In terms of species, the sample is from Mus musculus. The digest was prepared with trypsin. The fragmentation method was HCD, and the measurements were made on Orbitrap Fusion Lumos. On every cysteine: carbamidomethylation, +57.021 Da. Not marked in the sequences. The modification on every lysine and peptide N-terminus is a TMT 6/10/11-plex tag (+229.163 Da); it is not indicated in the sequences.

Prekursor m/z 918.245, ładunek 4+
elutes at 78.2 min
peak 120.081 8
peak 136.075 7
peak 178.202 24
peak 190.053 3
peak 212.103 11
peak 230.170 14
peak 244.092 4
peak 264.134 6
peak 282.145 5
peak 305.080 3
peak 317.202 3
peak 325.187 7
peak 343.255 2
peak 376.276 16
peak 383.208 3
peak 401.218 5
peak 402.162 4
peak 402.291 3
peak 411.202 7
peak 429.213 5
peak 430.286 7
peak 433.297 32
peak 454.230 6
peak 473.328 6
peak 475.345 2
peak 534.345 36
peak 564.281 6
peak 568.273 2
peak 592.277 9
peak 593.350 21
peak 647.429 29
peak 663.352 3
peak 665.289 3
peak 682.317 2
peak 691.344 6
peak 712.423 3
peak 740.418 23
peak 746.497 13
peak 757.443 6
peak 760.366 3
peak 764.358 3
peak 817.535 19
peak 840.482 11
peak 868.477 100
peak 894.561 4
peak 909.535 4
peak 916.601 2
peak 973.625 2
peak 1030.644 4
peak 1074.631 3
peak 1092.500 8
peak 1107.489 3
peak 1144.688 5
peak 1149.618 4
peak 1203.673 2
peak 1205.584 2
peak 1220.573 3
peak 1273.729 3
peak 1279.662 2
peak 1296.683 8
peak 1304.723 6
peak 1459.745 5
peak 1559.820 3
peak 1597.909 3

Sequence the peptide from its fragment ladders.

Neutral precursor mass: 3668.951 Da, from m/z 918.245 at charge 4+.

We read the y series from the C-terminus, starting from water plus a proton (19.018):
y1 376.276: +357.258 = K(+229.16)
y2 433.297: +57.021 = G
y3 534.345: +101.048 = T
y4 647.429: +113.084 = L/I
y5 746.497: +99.068 = V
y6 817.535: +71.038 = A
y7 916.601: +99.066 = V
y8 973.625: +57.024 = G
y9 1030.644: +57.019 = G
y10 1144.688: +114.044 = N
y11 1273.729: +129.041 = E
y? 1597.909: +324.180 = a stretch that the mass alone does not identify
The last y ion falls 2072.05 short of MH+, which corresponds to a stretch that the mass alone does not identify

From a start of one proton (1.007), the b ions read from the N-terminal end:
b1 317.202: +316.195 = S with the terminal +229.16
b2 430.286: +113.084 = L/I
b3 593.350: +163.064 = Y
b4 740.418: +147.068 = F
b5 868.477: +128.059 = Q
b? 1149.618: +281.141 = a stretch that the mass alone does not identify
b? 1296.683: +147.065 = F
b? 1459.745: +163.062 = Y

Joining the ladders at b 1459.745 and y 1597.909: 613.31 = a stretch that the mass alone does not identify

These singly charged ions give only part of the sequence: SLYFQ<gap 281.141>FY<gap 613.31><gap 324.180>ENGGVAVLTGK. L is written for L/I.

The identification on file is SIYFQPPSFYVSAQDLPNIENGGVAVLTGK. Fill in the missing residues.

281.141: PPS, 281.138 by calculation
613.31: VSAQDL, 613.307 by calculation
324.180: PNI, 324.180 by calculation
Its calculated mass is 3668.950 Da, and the precursor gives 3668.951.

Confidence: very strong, 99%
Annotated peaks: 120.081 immonium F, 136.075 immonium Y, 212.103 int PN, 230.170 cleaved tag, 244.092 int QD, 264.134 int PPS-H2O, 282.145 int PPS, 317.202 b1, 325.187 int LPN, 376.276 y1, 402.162 int SAQD, 402.291 a2, 429.213 int PPSF, 430.286 b2, 433.297 y2, 454.230 int QDLP, 534.345 y3, 568.273 int PNIEN, 592.277 int PPSFY, 593.350 b3, 647.429 y4, 691.344 int PPSFYV, 712.423 a4, 740.418 b4, 746.497 y5, 817.535 y6, 840.482 a5, 868.477 b5, 916.601 y7, 973.625 y8, 1030.644 y9, 1144.688 y10, 1149.618 b8, 1273.729 y11, 1279.662 b9-NH3, 1296.683 b9, 1459.745 b10, 1597.909 y14